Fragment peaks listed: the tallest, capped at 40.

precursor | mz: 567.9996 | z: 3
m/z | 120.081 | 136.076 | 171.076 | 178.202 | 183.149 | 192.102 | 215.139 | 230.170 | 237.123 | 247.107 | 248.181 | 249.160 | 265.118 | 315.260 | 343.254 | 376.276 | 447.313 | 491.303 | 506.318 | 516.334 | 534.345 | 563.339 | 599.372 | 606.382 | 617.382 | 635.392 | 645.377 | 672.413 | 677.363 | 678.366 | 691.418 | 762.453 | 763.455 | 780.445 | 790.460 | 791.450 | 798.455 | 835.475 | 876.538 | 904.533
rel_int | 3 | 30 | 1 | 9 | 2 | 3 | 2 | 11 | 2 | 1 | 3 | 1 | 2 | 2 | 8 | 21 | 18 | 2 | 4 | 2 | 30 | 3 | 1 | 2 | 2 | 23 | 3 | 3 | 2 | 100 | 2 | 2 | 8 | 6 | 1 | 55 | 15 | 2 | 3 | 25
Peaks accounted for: y1 at 376.28 | y2 at 447.31 | y3 at 534.35 | y4 at 635.39 | y5 at 798.46 | b1 at 343.25 | b2 at 506.32 | b3 at 563.34 | b4 at 678.37 | b5 at 791.45 | b6 at 904.53 | y3-18 at 516.33 | y4-18 at 617.38 | y5-18 at 780.45 | a1 at 315.26 | a5 at 763.46 | a6 at 876.54 | YT-28 internal at 237.12 | YT-18 internal at 247.11 | YT internal at 265.12 | immonium Y at 136.08 | whole tag at 230.17
Possible sequences:
#1 (+229.16)-IYGDIIYTSAK(+229.16) 99%
Formula: C74[13C]8H130N14[15N]2O22
Calculated mass: 1700.9755 Da
Backbone bonds with an ion: 10 of 10
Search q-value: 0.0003
Source protein: Succinate-semialdehyde dehydrogenase, mitochondrial (Aldh5a1, Q8BWF0)
Taxon: Mus musculus
Neutral mass: 1700.977 Da

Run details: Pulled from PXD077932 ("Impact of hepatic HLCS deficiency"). The sample was prepared from Mus musculus. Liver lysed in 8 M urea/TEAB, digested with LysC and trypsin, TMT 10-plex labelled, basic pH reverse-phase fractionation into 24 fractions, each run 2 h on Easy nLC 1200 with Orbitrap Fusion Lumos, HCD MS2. Sample details: run type: fraction series; material: liver; genotype: Hlcs floxed; time: 24 h fasted; tmt mix: eGFP-injected control and iCre-injected Hlcs liver knockout; fraction: 10. The protease used was trypsin. MS/MS on Orbitrap Fusion Lumos, fragmentation by HCD.